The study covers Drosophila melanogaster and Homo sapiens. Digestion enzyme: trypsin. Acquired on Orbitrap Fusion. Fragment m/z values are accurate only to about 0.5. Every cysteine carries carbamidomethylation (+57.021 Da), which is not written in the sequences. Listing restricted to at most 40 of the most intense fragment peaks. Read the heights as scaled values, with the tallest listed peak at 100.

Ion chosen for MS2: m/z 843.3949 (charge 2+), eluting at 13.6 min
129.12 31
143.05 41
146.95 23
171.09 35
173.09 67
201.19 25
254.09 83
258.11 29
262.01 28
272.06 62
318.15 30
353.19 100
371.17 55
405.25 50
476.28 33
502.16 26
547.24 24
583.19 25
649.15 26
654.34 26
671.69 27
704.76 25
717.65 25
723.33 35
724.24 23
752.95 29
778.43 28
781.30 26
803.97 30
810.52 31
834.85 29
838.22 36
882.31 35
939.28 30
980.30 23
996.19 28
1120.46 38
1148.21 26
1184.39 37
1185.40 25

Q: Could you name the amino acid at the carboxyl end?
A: Lysine, K.

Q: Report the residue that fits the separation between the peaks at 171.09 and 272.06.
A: Delta = 100.97; match: threonine (T) (residue mass 101.05).

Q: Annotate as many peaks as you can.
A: 129.12 (y1-H2O), 143.05 (a2), 146.95 (y1), 171.09 (b2), 254.09 (b3-H2O), 272.06 (b3), 318.15 (y3), 353.19 (b4-H2O), 371.17 (b4), 405.25 (y4), 476.28 (y5), 502.16 (b5), 547.24 (y6), 781.30 (y8), 882.31 (y9), 996.19 (y10), 1184.39 (y12), 1185.40 (y12 13C)

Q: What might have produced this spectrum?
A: AVTVMSTNTSM(+15.99)AASGNK, probability 0.99

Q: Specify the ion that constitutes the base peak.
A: m/z 353.19 is identified as b4-H2O, representing the first 4 residues (AVTV), charge 1+ after loss of water.

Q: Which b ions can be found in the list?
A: b2, b3, b4 and b5.